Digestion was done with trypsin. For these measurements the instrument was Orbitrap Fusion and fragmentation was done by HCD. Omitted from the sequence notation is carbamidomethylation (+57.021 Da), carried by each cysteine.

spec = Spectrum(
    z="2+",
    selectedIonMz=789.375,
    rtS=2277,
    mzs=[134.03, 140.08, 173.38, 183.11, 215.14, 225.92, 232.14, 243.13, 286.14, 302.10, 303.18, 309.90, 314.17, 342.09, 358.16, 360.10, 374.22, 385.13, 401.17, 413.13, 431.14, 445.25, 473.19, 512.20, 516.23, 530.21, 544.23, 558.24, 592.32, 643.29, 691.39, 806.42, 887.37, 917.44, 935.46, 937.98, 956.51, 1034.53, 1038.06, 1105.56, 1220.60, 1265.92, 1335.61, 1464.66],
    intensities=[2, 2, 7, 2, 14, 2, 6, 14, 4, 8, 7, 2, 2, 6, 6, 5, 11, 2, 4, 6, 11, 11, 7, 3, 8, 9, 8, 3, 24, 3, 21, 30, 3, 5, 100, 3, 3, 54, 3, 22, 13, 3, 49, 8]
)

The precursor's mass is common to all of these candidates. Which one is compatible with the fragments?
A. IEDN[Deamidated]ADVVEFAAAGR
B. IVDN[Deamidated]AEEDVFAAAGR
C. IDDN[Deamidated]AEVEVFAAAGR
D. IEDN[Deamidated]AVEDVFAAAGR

D; IEDN[Deamidated]AVEDVFAAAGR. Matched ions (b and y): 14 for A, 11 for B, 9 for C and 19 for D.

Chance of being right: 99%
Annotated peaks: a2 at 215.14, y2 at 232.14, b2 at 243.13, internal-N[Deamidated]AV at 286.14, internal-DN[Deamidated]A at 302.10, y3 at 303.18, internal-EDN[Deamidated]-H2O at 342.09, b3 at 358.16, internal-EDN[Deamidated] at 360.10, y4 at 374.22, internal-DN[Deamidated]AV at 401.17, internal-EDN[Deamidated]A at 431.14, y5 at 445.25, b4 at 473.19, a5 at 516.23, b5 at 544.23, y6 at 592.32, b6 at 643.29, y7 at 691.39, y8 at 806.42, b8 at 887.37, y9-H2O at 917.44, y9 at 935.46, y10 at 1034.53, y11 at 1105.56, y12 at 1220.60, y13 at 1335.61, y14 at 1464.66